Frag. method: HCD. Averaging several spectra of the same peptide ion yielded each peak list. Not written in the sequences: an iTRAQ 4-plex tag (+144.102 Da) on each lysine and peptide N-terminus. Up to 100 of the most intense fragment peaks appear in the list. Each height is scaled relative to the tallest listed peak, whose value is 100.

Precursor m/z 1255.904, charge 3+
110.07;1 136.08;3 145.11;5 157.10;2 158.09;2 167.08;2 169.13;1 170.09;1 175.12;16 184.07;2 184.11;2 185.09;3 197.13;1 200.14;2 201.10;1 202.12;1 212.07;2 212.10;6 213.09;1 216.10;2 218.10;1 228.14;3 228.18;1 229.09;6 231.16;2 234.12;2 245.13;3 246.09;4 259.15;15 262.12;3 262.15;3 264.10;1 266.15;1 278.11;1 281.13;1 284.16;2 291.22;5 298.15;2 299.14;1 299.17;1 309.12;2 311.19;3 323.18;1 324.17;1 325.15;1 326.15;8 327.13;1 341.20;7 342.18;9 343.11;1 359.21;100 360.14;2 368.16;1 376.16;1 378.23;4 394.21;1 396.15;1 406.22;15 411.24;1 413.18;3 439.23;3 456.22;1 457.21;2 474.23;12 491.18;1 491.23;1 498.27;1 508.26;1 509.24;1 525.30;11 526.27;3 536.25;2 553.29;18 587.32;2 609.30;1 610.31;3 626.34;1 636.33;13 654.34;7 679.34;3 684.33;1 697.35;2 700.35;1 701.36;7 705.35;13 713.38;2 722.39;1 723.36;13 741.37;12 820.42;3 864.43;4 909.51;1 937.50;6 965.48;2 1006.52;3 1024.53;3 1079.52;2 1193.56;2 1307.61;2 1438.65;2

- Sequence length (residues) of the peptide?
  Length: 31 residues.

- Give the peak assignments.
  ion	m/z
immonium Y	136.08
cleaved tag	145.11
internal SP-CO	157.10
y1-NH3	158.09
internal SP-H2O	167.08
internal PV-CO	169.13
y1	175.12
internal PN-CO	184.11
internal SP	185.09
internal PV	197.13
internal NL-CO	200.14
internal NN-CO	201.10
internal PN	212.10
internal DP	213.09
internal NT	216.10
internal NM-CO	218.10
internal NL	228.14
internal NN	229.09
a1	231.16
internal NF-CO	234.12
y2-NH3	245.13
internal NM	246.09
b1	259.15
internal NF	262.12
y2	262.15
internal SPV-H2O	266.15
internal YN	278.11
internal SPN-H2O	281.13
internal SPV	284.16
internal SPN	299.14
internal PNN	326.15
y3-H2O	341.20
y3-NH3	342.18
y3	359.21
internal NNM	360.14
internal NFN	376.16
a2	378.23
b2	406.22
internal SPNN	413.18
internal PNNL	439.23
y4-H2O	456.22
y4-NH3	457.21
y4	474.23
internal NMNM	491.18
a3	525.30
b3	553.29
y5	587.32
internal PVSPNN	609.30
a4	626.34
b4-H2O	636.33
b4	654.34
y6-NH3	684.33
internal PNNLNF	700.35
y6	701.36
a5	713.38
b5-H2O	723.36
b5	741.37
b6-H2O	820.42
y7	864.43
a7	909.51
b7	937.50
y8	965.48
b8-H2O	1006.52
b8	1024.53
y9	1079.52
y10	1193.56
y11	1307.61
y12	1438.65

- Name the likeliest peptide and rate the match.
  NFFTSPVSPNNLNFNNMNMMNNNTYNIDPSR (0.99)

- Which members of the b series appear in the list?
  b1, b2, b3, b4, b5, b7 and b8.

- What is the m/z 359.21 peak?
  mz=359.21; ion=y3; description=the last 3 residues (PSR), charge 1+